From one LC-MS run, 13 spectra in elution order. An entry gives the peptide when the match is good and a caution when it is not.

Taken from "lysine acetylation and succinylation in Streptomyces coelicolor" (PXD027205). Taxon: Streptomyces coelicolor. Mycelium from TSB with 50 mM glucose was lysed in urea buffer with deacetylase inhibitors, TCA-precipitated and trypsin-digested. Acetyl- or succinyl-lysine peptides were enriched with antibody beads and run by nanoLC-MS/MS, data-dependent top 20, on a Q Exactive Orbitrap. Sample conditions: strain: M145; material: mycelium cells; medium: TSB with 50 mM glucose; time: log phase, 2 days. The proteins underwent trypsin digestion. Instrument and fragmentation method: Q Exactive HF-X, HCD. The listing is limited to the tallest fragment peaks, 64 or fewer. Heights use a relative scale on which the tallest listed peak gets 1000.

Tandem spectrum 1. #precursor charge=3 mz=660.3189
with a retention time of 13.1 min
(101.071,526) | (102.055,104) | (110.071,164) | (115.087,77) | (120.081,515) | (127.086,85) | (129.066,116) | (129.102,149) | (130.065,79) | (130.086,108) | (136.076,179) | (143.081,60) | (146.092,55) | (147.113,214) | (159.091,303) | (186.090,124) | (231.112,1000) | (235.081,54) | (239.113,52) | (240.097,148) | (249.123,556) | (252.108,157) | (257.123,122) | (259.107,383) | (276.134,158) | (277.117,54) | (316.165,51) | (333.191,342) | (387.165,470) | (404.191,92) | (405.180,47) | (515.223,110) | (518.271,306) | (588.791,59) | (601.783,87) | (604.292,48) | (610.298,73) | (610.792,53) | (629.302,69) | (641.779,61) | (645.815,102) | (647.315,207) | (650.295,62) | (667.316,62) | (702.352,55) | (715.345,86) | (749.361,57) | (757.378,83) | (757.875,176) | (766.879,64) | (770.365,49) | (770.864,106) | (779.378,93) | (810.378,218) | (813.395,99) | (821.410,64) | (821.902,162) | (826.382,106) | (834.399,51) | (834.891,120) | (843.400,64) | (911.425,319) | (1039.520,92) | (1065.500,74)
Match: none found

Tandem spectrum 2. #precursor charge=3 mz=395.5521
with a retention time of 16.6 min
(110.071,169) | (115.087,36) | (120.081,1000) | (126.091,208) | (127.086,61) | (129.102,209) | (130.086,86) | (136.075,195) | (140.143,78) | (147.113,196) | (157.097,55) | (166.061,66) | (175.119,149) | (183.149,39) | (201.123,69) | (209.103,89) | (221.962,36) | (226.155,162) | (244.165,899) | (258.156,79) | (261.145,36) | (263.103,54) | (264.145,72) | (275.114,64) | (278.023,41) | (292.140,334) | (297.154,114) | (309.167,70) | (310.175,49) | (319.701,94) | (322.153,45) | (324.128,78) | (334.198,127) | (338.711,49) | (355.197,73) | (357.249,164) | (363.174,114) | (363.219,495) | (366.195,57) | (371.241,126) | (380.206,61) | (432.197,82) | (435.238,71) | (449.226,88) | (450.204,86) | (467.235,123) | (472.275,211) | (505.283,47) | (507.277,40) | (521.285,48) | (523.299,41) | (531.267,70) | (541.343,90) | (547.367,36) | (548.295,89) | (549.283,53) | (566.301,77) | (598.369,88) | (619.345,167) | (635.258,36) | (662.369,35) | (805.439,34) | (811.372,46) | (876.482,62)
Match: K[Carbamyl]HASVFDLPK
Reliability: likely
Could also be: [Carbamyl]-KHASVFDLPK [long shot]
Fragment ions under the best match: [(120.081, "immonium F"), (244.165, "y(2)"), (292.140, "b(2)-NH3"), (472.275, "y(4)"), (129.102, "y(1)-H2O"), (147.113, "y(1)"), (110.071, "immonium H"), (619.345, "y(5)"), (357.249, "y(3)"), (226.155, "y(2)-H2O"), (467.235, "b(4)"), (363.174, "b(3)-NH3"), (548.295, "b(5)-H2O"), (209.103, "HA internal"), (449.226, "b(4)-H2O"), (130.086, "y(1)-NH3"), (450.204, "b(4)-NH3"), (566.301, "b(5)"), (309.167, "b(2)"), (876.482, "y(8)"), (380.206, "b(3)"), (263.103, "FD internal"), (549.283, "b(5)-NH3"), (310.175, "y(5)^2+"), (811.372, "b(7)-NH3"), (507.277, "y(9)^2+"), (805.439, "y(7)")]

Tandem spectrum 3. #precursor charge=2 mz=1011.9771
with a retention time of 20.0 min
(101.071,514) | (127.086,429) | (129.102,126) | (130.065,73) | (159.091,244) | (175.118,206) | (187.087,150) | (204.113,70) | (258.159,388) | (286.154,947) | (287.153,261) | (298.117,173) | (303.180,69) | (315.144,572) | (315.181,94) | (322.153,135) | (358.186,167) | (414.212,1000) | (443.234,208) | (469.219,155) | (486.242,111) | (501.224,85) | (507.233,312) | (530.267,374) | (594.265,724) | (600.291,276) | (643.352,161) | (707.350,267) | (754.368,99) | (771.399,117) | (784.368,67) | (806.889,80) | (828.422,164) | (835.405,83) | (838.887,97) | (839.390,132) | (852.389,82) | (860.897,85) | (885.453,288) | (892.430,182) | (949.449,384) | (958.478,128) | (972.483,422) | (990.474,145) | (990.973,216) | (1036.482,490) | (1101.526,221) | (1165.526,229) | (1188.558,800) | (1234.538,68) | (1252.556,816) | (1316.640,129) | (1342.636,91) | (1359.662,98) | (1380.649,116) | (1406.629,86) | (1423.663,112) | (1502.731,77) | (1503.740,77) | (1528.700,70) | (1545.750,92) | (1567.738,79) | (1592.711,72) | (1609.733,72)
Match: VWQWK[Carbamyl]SESGGQISGQM[Oxidation]R
Reliability: very likely
Could also be: n/a
Mods: carbamylation on K5 and oxidation on M16
Fragment ions: [(414.212, "b(3)"), (286.154, "b(2)"), (1252.556, "y(12)"), (1188.558, "y(12)-CH4SO"), (594.265, "y(5)"), (315.144, "WQ internal"), (101.071, "immonium Q"), (1036.482, "y(10)"), (972.483, "y(10)-CH4SO"), (258.159, "a(2)"), (949.449, "y(9)"), (530.267, "y(5)-CH4SO"), (507.233, "y(4)"), (885.453, "y(9)-CH4SO"), (600.291, "b(4)"), (707.350, "y(6)"), (159.091, "immonium W"), (1165.526, "y(11)"), (1101.526, "y(11)-CH4SO"), (443.234, "y(4)-CH4SO"), (175.118, "y(1)"), (892.430, "y(8)"), (358.186, "WK[Carbamyl] internal"), (643.352, "y(6)-CH4SO"), (322.153, "y(2)"), (771.399, "b(5)"), (1423.663, "y(13)"), (486.242, "QWK[Carbamyl] internal"), (754.368, "b(5)-NH3"), (1359.662, "y(13)-CH4SO"), (1406.629, "y(13)-NH3"), (501.224, "WQW internal"), (835.405, "y(7)"), (1592.711, "y(14)-NH3"), (1609.733, "y(14)"), (1234.538, "y(12)-H2O")]

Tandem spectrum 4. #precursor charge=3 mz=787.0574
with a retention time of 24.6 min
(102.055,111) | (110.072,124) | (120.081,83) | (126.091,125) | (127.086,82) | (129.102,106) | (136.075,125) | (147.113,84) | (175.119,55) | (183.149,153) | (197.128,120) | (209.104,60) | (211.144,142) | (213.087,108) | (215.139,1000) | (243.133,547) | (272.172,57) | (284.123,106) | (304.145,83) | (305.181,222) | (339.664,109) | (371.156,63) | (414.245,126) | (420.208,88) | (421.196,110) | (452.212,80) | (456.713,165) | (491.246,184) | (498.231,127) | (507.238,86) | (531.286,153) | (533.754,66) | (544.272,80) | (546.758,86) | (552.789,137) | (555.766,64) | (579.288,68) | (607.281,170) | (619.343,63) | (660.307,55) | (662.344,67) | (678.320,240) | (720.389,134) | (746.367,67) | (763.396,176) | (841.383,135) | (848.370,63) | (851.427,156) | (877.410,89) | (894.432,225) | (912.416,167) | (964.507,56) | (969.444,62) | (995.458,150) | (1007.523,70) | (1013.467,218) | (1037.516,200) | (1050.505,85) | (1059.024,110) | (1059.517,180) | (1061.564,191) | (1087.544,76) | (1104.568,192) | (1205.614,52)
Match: LEPDASVHAYATPLMTK[Carbamyl]ADGTK
Reliability: very likely
Could also be: n/a
Mods: carbamylation on K17
Fragment ions: [(215.139, "a(2)"), (243.133, "b(2)"), (894.432, "y(8)"), (305.181, "y(3)"), (1104.568, "y(10)"), (491.246, "y(5)"), (1059.517, "y(20)^2+ iso1"), (763.396, "y(7)"), (607.281, "PDASVH internal"), (183.149, "PL-CO internal"), (211.144, "PL internal"), (552.789, "y(10)^2+"), (136.075, "immonium Y"), (110.072, "immonium H"), (102.055, "immonium E"), (1059.024, "y(20)^2+"), (213.087, "PD internal"), (129.102, "y(1)-H2O"), (284.123, "PDA internal"), (877.410, "y(8)-NH3"), (420.208, "y(4)"), (1050.505, "y(20)-NH3^2+"), (147.113, "y(1)"), (544.272, "y(10)-NH3^2+"), (1087.544, "y(10)-NH3"), (1007.523, "y(9)"), (746.367, "y(7)-NH3"), (662.344, "y(6)"), (371.156, "PDAS internal"), (209.104, "HA internal"), (1205.614, "y(11)")]

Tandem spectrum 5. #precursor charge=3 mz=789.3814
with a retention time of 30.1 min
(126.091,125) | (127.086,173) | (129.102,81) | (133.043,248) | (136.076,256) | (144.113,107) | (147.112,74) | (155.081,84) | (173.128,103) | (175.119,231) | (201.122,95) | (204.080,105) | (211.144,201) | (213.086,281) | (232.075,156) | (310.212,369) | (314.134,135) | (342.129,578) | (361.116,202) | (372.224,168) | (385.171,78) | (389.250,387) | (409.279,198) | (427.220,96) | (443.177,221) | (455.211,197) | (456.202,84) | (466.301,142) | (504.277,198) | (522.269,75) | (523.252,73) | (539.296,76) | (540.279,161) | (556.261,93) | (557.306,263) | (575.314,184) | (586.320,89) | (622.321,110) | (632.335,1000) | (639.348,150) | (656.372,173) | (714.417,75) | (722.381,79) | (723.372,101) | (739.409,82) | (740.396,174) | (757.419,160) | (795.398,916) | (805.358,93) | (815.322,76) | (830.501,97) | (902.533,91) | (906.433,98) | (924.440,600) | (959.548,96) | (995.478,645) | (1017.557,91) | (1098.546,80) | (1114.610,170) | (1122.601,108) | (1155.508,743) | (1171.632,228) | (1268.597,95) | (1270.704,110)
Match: SLK[Carbamyl]NAVTPDEIC[Carbamidomethyl]AEYGADTLR
Reliability: very likely
Could also be: n/a
Mods: carbamylation on K3 and carbamidomethylation on C12
Fragment ions: [(632.335, "y(6)"), (795.398, "y(7)"), (1155.508, "y(10)"), (995.478, "y(9)"), (924.440, "y(8)"), (342.129, "PDE internal"), (389.250, "y(3)"), (213.086, "PD internal"), (557.306, "b(5)"), (136.076, "immonium Y"), (133.043, "immonium C(cam)"), (175.119, "y(1)"), (443.177, "TPDE internal"), (361.116, "C[Carbamidomethyl]AE internal"), (504.277, "y(4)"), (455.211, "PDEI internal"), (575.314, "y(5)"), (740.396, "b(7)-NH3"), (656.372, "b(6)"), (372.224, "b(3)"), (540.279, "b(5)-NH3"), (757.419, "b(7)"), (232.075, "C[Carbamidomethyl]A internal"), (639.348, "b(6)-NH3"), (314.134, "TPD internal"), (204.080, "C[Carbamidomethyl]A-CO internal"), (173.128, "a(2)"), (906.433, "y(8)-H2O"), (1268.597, "y(11)"), (201.122, "b(2)"), (805.358, "y(14)^2+"), (739.409, "b(7)-H2O"), (1098.546, "b(10)"), (539.296, "b(5)-H2O")]

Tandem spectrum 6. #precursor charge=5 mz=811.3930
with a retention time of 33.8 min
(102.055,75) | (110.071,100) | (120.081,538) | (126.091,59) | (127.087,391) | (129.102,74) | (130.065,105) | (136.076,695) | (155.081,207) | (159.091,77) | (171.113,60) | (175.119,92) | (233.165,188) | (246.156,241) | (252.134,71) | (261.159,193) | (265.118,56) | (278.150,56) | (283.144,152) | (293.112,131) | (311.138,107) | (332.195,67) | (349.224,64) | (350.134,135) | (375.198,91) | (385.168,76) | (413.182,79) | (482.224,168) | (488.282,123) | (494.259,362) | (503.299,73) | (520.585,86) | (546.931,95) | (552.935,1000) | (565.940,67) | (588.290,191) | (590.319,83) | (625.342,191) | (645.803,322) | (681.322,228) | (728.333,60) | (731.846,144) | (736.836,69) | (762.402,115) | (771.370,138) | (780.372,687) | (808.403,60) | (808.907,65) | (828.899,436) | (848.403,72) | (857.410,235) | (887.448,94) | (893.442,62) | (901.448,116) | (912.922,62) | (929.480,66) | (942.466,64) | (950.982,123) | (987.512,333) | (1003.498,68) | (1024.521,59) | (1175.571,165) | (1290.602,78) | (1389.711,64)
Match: IFAK[Acetyl]SLEQSEGRPEWVFYEGPPTAN[Deamidated]GMPGAHHIEAR at M+1
Reliability: very likely
Could also be: n/a
Mods: acetylation on K4 and deamidation on N25
Fragment ions: [(552.935, "y(16)^3+"), (136.076, "immonium Y"), (780.372, "y(15)^2+"), (120.081, "immonium F"), (828.899, "y(16)^2+"), (127.087, "GP-CO internal"), (494.259, "y(9)^2+"), (987.512, "y(9)"), (645.803, "y(12)^2+"), (246.156, "y(2)"), (857.410, "y(17)^2+"), (681.322, "y(13)^2+"), (155.081, "GP internal"), (261.159, "b(2)"), (625.342, "y(5)"), (233.165, "a(2)"), (482.224, "PPTAN[Deamidated] internal"), (1175.571, "y(11)"), (283.144, "FY-CO internal"), (731.846, "y(14)^2+"), (771.370, "y(15)-H2O^2+"), (350.134, "YEG internal"), (293.112, "YE internal"), (488.282, "y(4)"), (762.402, "y(6)"), (311.138, "FY internal"), (110.071, "immonium H"), (175.119, "y(1)"), (375.198, "y(3)"), (520.585, "y(15)^3+"), (413.182, "PEW internal"), (1290.602, "y(12)"), (159.091, "immonium W"), (102.055, "immonium E"), (848.403, "y(17)-H2O^2+"), (252.134, "GPP internal"), (332.195, "b(3)"), (912.922, "y(18)-H2O^2+"), (126.091, "immonium K(ac)-NH3"), (265.118, "YE-CO internal")]

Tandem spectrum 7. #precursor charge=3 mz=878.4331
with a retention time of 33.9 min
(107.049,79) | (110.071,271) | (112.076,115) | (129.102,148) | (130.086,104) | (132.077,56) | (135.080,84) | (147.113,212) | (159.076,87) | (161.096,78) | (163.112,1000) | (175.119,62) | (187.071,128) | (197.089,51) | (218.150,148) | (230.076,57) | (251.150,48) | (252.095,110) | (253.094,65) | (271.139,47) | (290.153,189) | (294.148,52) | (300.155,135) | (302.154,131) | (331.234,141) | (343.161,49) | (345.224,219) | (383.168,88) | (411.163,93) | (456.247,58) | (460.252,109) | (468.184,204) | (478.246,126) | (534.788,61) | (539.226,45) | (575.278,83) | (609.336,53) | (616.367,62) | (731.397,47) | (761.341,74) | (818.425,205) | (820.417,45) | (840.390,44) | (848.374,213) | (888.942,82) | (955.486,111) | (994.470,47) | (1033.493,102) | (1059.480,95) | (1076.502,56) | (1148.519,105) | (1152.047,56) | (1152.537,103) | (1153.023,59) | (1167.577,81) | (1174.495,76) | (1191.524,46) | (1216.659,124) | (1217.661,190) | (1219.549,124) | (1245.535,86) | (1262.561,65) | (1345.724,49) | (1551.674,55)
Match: DAIK[Formyl]NTWHVEEVDLHSDVADLAK
Reliability: very likely
Could also be: n/a
Mods: formylation on K4
Fragment ions: [(110.071, "immonium H"), (147.113, "y(1)"), (818.425, "y(8)"), (218.150, "y(2)"), (129.102, "y(1)-H2O"), (331.234, "y(3)"), (300.155, "b(3)"), (187.071, "b(2)"), (478.246, "y(9)^2+"), (955.486, "y(9)"), (130.086, "y(1)-NH3"), (159.076, "a(2)"), (888.942, "y(16)^2+"), (1167.577, "y(20)^2+"), (616.367, "y(6)"), (534.788, "y(10)^2+"), (456.247, "b(4)"), (994.470, "b(8)"), (731.397, "y(7)"), (820.417, "y(15)^2+"), (840.390, "b(7)-NH3")]

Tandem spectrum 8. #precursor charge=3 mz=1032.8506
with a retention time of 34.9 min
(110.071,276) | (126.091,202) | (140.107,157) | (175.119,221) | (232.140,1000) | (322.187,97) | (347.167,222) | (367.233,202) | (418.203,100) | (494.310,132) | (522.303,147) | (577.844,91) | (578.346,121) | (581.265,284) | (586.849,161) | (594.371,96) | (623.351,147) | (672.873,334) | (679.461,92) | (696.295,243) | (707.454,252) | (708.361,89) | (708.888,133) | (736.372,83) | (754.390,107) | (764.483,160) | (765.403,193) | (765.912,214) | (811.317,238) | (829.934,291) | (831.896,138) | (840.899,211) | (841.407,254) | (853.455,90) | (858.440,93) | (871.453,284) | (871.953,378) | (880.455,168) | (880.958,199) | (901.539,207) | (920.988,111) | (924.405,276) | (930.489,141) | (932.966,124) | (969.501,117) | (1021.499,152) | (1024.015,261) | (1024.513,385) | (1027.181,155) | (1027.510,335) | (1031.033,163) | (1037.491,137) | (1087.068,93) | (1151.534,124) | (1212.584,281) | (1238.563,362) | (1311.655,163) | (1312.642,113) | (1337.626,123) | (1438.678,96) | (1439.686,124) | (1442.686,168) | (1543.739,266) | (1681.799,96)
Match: RGPIGLIGHTK[Acetyl]GDANETVSNLLDDYAN[Deamidated]GR
Reliability: very likely
Could also be: n/a
Mods: acetylation on K11 and deamidation on N27
Fragment ions: [(232.140, "y(2)"), (871.953, "b(17)-NH3^2+"), (1238.563, "y(11)"), (1027.510, "p-NH3^3+ iso1"), (672.873, "b(13)^2+"), (829.934, "b(16)^2+"), (581.265, "y(5)"), (871.453, "b(17)-H2O^2+"), (924.405, "y(8)"), (110.071, "immonium H"), (707.454, "b(7)"), (696.295, "y(6)"), (811.317, "y(7)"), (347.167, "y(3)"), (175.119, "y(1)"), (901.539, "b(9)"), (126.091, "immonium K(ac)-NH3"), (880.958, "b(17)^2+ iso1"), (765.403, "b(15)^2+"), (880.455, "b(17)^2+"), (586.849, "b(11)^2+"), (764.483, "b(8)"), (1027.181, "p-NH3^3+"), (1037.491, "y(9)"), (1439.686, "y(13) iso1"), (1151.534, "y(10)"), (1337.626, "y(12)"), (578.346, "b(11)-H2O^2+ iso1"), (920.988, "b(18)-H2O^2+"), (418.203, "y(4)"), (1438.678, "y(13)"), (594.371, "b(6)"), (1087.068, "b(21)^2+"), (679.461, "a(7)"), (577.844, "b(11)-H2O^2+")]

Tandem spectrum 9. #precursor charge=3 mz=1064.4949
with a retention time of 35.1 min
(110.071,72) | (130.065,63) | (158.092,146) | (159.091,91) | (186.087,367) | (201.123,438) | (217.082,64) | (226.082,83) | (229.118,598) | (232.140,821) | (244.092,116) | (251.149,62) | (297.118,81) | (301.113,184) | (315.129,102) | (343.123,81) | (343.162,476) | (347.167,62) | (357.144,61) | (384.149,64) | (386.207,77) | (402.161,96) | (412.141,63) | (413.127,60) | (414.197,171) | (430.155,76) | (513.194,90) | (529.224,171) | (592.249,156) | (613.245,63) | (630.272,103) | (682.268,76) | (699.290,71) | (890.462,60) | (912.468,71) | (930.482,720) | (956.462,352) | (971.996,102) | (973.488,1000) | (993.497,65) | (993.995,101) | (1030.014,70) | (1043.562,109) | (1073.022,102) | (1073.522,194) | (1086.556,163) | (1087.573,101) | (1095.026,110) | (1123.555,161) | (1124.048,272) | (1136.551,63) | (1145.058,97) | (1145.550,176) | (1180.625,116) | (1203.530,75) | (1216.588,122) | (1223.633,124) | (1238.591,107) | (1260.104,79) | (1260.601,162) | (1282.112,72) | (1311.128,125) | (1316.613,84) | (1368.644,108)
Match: unidentified

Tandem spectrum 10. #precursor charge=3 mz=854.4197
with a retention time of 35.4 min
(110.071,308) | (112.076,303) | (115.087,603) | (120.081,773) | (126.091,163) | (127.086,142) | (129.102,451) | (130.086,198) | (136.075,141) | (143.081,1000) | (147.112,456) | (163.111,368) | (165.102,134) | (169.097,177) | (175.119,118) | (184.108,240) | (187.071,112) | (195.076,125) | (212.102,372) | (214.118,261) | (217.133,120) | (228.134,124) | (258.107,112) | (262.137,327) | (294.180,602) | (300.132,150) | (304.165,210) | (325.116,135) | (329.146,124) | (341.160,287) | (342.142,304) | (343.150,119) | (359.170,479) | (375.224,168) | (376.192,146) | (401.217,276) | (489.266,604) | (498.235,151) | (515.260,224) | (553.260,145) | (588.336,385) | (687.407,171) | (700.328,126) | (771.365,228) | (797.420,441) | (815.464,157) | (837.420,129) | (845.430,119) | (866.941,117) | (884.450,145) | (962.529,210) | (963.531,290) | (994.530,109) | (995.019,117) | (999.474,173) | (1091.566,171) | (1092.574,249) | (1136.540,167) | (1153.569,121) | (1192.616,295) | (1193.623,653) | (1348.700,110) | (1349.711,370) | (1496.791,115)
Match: unknown

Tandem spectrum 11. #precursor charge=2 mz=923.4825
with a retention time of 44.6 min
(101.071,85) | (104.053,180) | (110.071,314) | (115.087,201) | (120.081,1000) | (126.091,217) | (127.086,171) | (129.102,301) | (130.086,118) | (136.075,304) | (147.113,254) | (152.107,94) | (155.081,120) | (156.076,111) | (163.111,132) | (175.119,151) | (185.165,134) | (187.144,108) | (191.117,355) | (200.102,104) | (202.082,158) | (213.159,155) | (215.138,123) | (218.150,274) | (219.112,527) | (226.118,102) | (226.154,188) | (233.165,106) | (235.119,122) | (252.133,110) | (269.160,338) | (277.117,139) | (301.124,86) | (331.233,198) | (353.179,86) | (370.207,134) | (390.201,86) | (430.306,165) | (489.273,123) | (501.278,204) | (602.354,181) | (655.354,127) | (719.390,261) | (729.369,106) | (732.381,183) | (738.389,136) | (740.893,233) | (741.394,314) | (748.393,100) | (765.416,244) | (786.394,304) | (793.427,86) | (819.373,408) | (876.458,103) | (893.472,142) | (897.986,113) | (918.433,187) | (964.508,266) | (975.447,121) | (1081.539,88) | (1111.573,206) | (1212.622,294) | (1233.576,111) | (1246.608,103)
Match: AFFPK[Carbamyl]TFAQYGDVLAK
Reliability: very likely
Could also be: n/a
Mods: carbamylation on K5
Fragment ions: [(120.081, "immonium F"), (219.112, "b(2)"), (191.117, "a(2)"), (269.160, "PK[Carbamyl] internal"), (741.394, "y(13)^2+ iso1"), (136.075, "immonium Y"), (129.102, "y(1)-H2O"), (1212.622, "y(11)"), (218.150, "y(2)"), (964.508, "y(9)"), (147.113, "y(1)"), (765.416, "y(7)"), (740.893, "y(13)^2+"), (1111.573, "y(10)"), (331.233, "y(3)"), (732.381, "y(13)-NH3^2+"), (602.354, "y(6)"), (430.306, "y(4)"), (213.159, "VL internal"), (893.472, "y(8)"), (370.207, "PK[Carbamyl]T internal"), (185.165, "VL-CO internal"), (130.086, "y(1)-NH3"), (200.102, "AQ internal"), (748.393, "y(7)-NH3"), (1081.539, "b(9)"), (101.071, "immonium Q")]

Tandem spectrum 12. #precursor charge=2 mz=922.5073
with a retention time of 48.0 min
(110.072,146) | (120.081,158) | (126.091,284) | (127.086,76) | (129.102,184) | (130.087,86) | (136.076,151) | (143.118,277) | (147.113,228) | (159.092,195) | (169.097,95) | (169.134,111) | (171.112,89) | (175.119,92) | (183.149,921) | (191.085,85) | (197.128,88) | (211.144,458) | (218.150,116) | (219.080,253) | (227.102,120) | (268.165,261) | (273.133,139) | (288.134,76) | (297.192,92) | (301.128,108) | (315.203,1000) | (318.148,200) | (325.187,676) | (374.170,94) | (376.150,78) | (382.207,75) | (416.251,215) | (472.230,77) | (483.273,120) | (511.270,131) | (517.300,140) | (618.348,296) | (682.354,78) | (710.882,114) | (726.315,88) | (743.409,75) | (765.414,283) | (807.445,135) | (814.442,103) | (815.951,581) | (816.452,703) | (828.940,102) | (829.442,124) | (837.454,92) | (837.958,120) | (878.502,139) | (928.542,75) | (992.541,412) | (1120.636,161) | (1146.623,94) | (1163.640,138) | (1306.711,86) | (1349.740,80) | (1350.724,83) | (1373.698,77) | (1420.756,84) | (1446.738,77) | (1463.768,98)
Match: none found

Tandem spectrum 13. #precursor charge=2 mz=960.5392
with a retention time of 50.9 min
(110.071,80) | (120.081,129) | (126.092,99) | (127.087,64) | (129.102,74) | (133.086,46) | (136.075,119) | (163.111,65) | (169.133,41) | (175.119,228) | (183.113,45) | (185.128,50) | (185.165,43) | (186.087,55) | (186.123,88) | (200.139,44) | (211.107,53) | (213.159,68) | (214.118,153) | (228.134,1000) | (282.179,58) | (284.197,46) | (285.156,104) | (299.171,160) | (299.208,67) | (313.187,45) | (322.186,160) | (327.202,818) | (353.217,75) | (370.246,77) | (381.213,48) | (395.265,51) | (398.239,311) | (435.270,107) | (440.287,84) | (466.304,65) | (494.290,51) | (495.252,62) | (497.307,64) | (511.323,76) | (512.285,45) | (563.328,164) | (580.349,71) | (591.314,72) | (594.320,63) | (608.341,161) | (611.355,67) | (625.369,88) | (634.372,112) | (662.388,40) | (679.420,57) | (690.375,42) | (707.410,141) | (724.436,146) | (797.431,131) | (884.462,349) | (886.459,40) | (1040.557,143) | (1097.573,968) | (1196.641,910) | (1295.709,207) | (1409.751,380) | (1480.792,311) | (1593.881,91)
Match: LNVLANVVGK[Formyl]SYAQIFR
Reliability: very likely
Could also be: n/a
Mods: formylation on K10
Fragment ions: [(228.134, "b(2)"), (1097.573, "y(9)"), (1196.641, "y(10)"), (327.202, "b(3)"), (1409.751, "y(12)"), (884.462, "y(7)"), (398.239, "NVLA internal"), (1480.792, "y(13)"), (175.119, "y(1)"), (1295.709, "y(11)"), (563.328, "y(4)"), (608.341, "b(6)-NH3"), (299.171, "LAN internal"), (322.186, "y(2)"), (214.118, "NV internal"), (724.436, "b(7)"), (1040.557, "y(8)"), (707.410, "b(7)-NH3"), (797.431, "y(6)"), (120.081, "immonium F"), (136.075, "immonium Y"), (634.372, "y(5)"), (435.270, "y(3)"), (285.156, "ANV internal"), (1593.881, "y(14)"), (186.123, "NV-CO internal"), (625.369, "b(6)"), (440.287, "b(4)"), (511.323, "b(5)"), (213.159, "VL internal"), (299.208, "a(3)"), (186.087, "AN internal"), (211.107, "b(2)-NH3"), (185.128, "LA internal"), (284.197, "VLA internal"), (313.187, "NVV internal"), (200.139, "a(2)"), (185.165, "VL-CO internal")]